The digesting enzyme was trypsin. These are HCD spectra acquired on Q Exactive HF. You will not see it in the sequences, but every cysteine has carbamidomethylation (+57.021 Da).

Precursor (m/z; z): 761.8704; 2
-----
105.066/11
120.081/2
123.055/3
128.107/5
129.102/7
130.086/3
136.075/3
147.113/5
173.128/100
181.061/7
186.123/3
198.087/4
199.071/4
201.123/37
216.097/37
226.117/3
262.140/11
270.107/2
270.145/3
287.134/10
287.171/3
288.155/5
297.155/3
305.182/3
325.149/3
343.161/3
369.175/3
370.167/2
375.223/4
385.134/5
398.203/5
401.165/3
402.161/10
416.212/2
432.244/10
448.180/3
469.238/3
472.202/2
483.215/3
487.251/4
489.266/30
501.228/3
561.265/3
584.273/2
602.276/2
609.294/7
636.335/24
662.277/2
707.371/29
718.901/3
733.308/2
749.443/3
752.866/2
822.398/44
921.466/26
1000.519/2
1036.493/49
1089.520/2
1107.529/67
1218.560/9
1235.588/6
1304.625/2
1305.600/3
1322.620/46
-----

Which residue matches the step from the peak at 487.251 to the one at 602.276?
Gap of 115.025 observed, consistent with residue mass 115.027 for aspartate (D).

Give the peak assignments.
y1 +K at 147.113 | y2 +D at 262.140 | y3 +I at 375.223 | y4 +G at 432.244 | y5 +G at 489.266 | y6 +F at 636.335 | y7 +A at 707.371 | y8 +D at 822.398 | y9 +V at 921.466 | y10 +D at 1036.493 | y11 +A at 1107.529 | y12 +Q at 1235.588 | y13 +S at 1322.620 | b2 +TV at 201.123 | b3 +S at 288.155 | b4 +Q at 416.212 | b5 +A at 487.251 | b6 +D at 602.276 | y1-H2O at 129.102 | y1-NH3 at 130.086 | y11-H2O at 1089.520 | y12-NH3 at 1218.560 | y12-H2O++ at 609.294 | y13-NH3 at 1305.600 | b3-H2O at 270.145 | b4-H2O at 398.203 | b5-H2O at 469.238 | a2 at 173.128 | precursor-H2O++ at 752.866 | SQ-H2O internal at 198.087 | SQ internal at 216.097 | SQA internal at 287.134 | GGID internal at 343.161 | ADVD internal at 401.165 | SQAD internal at 402.161 | Imm-F at 120.081

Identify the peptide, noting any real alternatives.
#1 TVSQADVDAFGGIDK [firm]

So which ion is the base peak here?
m/z 173.128 corresponds to a2, i.e. the first 2 residues (TV), charge 1+, minus CO.